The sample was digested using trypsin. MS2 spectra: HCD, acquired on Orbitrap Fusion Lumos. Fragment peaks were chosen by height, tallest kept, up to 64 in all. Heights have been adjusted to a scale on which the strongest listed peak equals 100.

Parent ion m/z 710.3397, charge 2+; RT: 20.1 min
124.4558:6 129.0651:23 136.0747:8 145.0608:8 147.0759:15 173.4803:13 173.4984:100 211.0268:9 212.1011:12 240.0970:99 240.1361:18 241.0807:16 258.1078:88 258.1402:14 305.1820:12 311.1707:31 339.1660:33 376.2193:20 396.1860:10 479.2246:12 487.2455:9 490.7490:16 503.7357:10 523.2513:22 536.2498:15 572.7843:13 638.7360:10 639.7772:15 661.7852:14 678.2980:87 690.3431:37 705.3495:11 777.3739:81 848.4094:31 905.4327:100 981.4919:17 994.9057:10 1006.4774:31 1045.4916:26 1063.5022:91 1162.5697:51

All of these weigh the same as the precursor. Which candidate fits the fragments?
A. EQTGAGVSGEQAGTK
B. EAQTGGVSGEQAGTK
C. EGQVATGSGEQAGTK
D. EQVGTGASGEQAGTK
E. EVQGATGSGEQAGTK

Choice D (EQVGTGASGEQAGTK). In terms of matched b and y ions, the counts are 6 for A, 4 for B, 6 for C, 10 for D and 7 for E.

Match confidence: 0.99
What each peak is:
129.0651 int GA
145.0608 int SG
240.0970 b(2)-H2O
241.0807 b(2)-NH3
258.1078 b(2)
305.1820 y(3)
339.1660 b(3)-H2O
376.2193 y(4)
396.1860 b(4)-H2O
523.2513 y(12)-H2O++
572.7843 y(13)-H2O++
690.3431 y(7)
777.3739 y(8)
848.4094 y(9)
905.4327 y(10)
1006.4774 y(11)
1045.4916 y(12)-H2O
1063.5022 y(12)
1162.5697 y(13)